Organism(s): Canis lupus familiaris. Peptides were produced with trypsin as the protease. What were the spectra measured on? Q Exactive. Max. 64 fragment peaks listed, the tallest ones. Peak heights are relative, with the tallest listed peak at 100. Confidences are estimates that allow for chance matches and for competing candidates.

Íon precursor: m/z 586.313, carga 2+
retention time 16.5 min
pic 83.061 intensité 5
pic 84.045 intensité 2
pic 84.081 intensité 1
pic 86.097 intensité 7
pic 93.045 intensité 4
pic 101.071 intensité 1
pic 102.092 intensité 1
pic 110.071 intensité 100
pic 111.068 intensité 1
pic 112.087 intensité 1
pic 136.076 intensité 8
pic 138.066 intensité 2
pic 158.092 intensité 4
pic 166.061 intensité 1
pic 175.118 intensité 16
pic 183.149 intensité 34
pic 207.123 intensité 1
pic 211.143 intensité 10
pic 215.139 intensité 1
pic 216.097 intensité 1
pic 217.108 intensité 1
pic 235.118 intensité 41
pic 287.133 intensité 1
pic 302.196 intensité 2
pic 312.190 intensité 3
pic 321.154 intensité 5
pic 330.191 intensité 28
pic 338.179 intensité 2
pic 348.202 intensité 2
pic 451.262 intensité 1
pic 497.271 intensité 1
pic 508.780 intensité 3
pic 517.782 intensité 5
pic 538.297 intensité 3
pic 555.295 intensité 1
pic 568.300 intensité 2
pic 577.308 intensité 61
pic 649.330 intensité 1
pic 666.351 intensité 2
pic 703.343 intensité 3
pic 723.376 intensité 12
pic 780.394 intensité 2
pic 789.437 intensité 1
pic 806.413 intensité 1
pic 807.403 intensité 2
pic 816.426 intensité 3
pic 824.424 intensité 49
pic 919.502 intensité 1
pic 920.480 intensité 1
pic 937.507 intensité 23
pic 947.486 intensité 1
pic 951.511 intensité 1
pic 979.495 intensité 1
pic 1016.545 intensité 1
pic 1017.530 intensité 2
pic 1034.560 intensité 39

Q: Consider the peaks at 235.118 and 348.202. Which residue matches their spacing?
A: The gap comes to 113.084. The residue that fits is leucine or isoleucine (L/I), residue mass 113.084.

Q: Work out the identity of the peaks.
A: 175.118: y1 | 338.179: y2 | 451.262: y3 | 538.297: y4 | 666.351: y5 | 723.376: y6 | 824.424: y7 | 937.507: y8 | 1034.560: y9 | 517.782: y9^2+ | 235.118: b2 | 348.202: b3 | 158.092: y1-NH3 | 321.154: y2-NH3 | 649.330: y5-NH3 | 806.413: y7-H2O | 807.403: y7-NH3 | 919.502: y8-H2O | 920.480: y8-NH3 | 1016.545: y9-H2O | 1017.530: y9-NH3 | 508.780: y9-H2O^2+ | 217.108: b2-H2O | 330.191: b3-H2O | 979.495: b9-H2O | 207.123: a2 | 577.308: precursor-H2O^2+ | 183.149: internal PI-CO | 211.143: internal PI | 215.139: internal IT | 216.097: internal QS | 287.133: internal TGQ | 312.190: internal PIT | 497.271: internal PITGQ | 84.045: immonium Q-NH3 | 86.097: immonium L/I | 101.071: immonium Q | 110.071: immonium H | 112.087: immonium R-NH3 | 136.076: immonium Y

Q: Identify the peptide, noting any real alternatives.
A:
1. HPITGQSLYR (99%)